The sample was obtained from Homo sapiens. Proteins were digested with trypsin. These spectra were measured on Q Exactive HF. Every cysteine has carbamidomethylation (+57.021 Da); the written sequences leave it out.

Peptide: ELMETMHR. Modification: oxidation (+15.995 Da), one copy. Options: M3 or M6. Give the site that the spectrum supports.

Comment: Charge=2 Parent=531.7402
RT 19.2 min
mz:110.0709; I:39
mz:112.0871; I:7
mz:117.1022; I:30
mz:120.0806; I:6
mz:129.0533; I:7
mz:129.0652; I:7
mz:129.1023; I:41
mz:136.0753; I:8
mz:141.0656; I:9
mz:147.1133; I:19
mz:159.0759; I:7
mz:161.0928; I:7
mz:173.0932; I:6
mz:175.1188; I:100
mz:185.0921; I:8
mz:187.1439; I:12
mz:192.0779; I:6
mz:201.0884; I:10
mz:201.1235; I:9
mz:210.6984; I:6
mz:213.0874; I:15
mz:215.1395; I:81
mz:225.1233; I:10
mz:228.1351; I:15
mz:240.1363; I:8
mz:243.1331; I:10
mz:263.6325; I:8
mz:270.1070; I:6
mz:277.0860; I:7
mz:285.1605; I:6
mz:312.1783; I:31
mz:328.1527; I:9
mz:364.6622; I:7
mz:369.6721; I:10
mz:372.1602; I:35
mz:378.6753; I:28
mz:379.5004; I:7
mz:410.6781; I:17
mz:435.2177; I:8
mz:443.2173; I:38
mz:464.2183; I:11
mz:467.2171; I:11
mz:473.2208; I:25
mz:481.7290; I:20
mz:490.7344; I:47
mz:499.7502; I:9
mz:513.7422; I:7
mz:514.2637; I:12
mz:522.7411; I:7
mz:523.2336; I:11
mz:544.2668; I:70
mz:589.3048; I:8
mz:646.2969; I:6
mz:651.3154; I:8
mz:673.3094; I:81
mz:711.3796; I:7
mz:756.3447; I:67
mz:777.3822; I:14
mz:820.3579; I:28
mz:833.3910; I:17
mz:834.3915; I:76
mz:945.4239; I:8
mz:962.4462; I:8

Result: site M3, ELM(ox)ETMHR. Putting the modification on M3 matches y3 at 443.2173, y4 at 544.2668 and y5 at 673.3094; putting it on M6 does not.

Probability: 99%
Labelled peaks:
mz,ion
175.1188,y1
312.1783,y2
443.2173,y3
544.2668,y4
673.3094,y5
410.6781,y6(2+)
467.2171,y7(2+)
243.1331,b2
263.6325,y4-H2O(2+)
328.1527,y5-H2O(2+)
756.3447,y6-CH4SO
378.6753,y6-CH4SO(2+)
435.2177,y7-CH4SO(2+)
225.1233,b2-H2O
372.1602,b3-H2O
215.1395,a2
522.7411,parent-H2O(2+)
523.2336,parent-NH3(2+)
277.0860,M(ox)E internal
110.0709,imm(H)
112.0871,imm(R-NH3)